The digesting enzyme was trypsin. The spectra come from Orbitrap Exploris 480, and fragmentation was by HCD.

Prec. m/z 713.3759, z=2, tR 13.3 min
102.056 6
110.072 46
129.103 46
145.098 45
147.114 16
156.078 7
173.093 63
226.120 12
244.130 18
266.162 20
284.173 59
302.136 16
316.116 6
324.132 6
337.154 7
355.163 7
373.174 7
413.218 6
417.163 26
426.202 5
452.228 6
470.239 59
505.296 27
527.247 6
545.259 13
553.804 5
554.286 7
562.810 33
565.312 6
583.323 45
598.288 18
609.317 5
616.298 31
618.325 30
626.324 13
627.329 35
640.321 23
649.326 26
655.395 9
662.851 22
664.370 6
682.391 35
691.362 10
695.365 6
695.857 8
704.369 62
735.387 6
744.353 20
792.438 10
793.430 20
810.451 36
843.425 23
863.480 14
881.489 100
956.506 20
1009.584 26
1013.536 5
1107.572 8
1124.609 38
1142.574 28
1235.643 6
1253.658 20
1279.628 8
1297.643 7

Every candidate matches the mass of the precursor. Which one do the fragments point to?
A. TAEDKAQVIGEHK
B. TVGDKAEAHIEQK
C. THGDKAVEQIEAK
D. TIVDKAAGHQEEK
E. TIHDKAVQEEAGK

Choice A (TAEDKAQVIGEHK).

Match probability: 99%
Peak labels:
| m/z | ion |
|---|---|
| 102.056 | immonium E |
| 110.072 | immonium H |
| 129.103 | y1-H2O |
| 145.098 | a2 |
| 147.114 | y1 |
| 173.093 | b2 |
| 244.130 | int. DK |
| 266.162 | y2-H2O |
| 284.173 | y2 |
| 302.136 | b3 |
| 316.116 | int. AED |
| 324.132 | int. GEH |
| 355.163 | int. EDK-H2O |
| 373.174 | int. EDK |
| 413.218 | y3 |
| 417.163 | b4 |
| 452.228 | y4-H2O |
| 470.239 | y4 |
| 505.296 | y9^2+ |
| 527.247 | b5-H2O |
| 545.259 | b5 |
| 553.804 | y10-H2O^2+ |
| 562.810 | y10^2+ |
| 565.312 | y5-H2O |
| 583.323 | y5 |
| 598.288 | b6-H2O |
| 616.298 | b6 |
| 618.325 | y11-H2O^2+ |
| 627.329 | y11^2+ |
| 640.321 | b12^2+ |
| 662.851 | y12^2+ |
| 682.391 | y6 |
| 704.369 | prec-H2O^2+ |
| 744.353 | b7 |
| 792.438 | y7-H2O |
| 793.430 | y7-NH3 |
| 810.451 | y7 |
| 843.425 | b8 |
| 863.480 | y8-H2O |
| 881.489 | y8 |
| 956.506 | b9 |
| 1009.584 | y9 |
| 1013.536 | b10 |
| 1124.609 | y10 |
| 1142.574 | b11 |
| 1235.643 | y11-H2O |
| 1253.658 | y11 |
| 1279.628 | b12 |